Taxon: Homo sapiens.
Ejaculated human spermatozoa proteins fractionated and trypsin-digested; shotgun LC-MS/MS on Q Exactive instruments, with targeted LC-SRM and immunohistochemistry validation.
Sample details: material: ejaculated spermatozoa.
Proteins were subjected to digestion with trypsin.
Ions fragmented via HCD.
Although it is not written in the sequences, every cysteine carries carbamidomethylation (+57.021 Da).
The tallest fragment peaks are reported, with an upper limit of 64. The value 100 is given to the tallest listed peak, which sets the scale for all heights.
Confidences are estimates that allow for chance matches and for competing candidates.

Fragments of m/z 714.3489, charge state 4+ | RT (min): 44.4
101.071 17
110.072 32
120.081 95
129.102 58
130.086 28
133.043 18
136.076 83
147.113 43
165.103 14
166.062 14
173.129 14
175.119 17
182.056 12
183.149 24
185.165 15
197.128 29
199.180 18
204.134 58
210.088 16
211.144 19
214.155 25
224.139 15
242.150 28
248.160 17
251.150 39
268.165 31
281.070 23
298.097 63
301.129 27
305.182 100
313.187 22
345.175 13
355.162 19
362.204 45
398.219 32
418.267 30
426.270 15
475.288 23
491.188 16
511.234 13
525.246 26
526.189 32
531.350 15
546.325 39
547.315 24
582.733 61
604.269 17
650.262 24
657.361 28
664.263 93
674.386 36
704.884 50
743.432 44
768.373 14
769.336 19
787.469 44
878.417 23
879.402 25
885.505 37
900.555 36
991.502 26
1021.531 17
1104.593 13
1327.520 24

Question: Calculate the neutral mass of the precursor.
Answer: Applying (m/z − 1.00728) × 4 yields 2853.366 Da.

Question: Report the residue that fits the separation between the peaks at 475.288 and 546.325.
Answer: Gap 71.037: alanine (A), residue mass 71.037.

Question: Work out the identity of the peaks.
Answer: 147.113 is y1; 248.160 is y2; 362.204 is y3; 475.288 is y4; 546.325 is y5; 674.386 is y6; 787.469 is y7; 900.555 is y8; 298.097 is b2; 526.189 is b8^2+; 582.733 is b9^2+; 1327.520 is b10; 664.263 is b10^2+; 769.336 is b12^2+; 129.102 is y1-H2O; 130.086 is y1-NH3; 345.175 is y3-NH3; 657.361 is y6-NH3; 133.043 is a1; 268.165 is internal PLG; 313.187 is internal IQA; 426.270 is internal LIQA; 101.071 is imm(Q); 110.072 is imm(H); 136.076 is imm(Y)

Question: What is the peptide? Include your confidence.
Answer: CHPDQEHM(+15.99)IYPLGCTVLIQAINTK, probability 0.99